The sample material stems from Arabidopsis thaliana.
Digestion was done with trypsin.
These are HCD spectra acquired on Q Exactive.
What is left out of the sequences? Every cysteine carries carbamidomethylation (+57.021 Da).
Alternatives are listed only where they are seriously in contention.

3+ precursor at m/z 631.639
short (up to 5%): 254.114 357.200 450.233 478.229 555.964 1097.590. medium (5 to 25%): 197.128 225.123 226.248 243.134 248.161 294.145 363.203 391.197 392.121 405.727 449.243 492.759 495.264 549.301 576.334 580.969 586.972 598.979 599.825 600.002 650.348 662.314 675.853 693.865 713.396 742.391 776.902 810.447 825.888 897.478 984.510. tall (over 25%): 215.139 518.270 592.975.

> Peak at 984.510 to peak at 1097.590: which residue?
That is a gap of 113.080, so it matches leucine or isoleucine (L/I) (residue mass 113.084).

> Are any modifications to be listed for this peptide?
Yes, this peptide has phosphorylation on S3.

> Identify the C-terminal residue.
Lysine, symbol K.

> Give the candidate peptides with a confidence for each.
EIS(+79.97)PSTTLSSPHAASVTK, probability 99%

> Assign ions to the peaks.
y2	248.161
y6	576.334
y7	713.396
y7 2+	357.200
y8	810.447
y8 2+	405.727
y9	897.478
y9 2+	449.243
y10	984.510
y10 2+	492.759
y11	1097.590
y11 2+	549.301
y12 2+	599.825
y13 2+	650.348
y14 2+	693.865
y15 2+	742.391
y15 3+	495.264
y16 2+	825.888
b2	243.134
y16-H3PO4 2+	776.902
b2-H2O	225.123
b3-H2O	392.121
a2	215.139
precursor-H3PO4 3+	598.979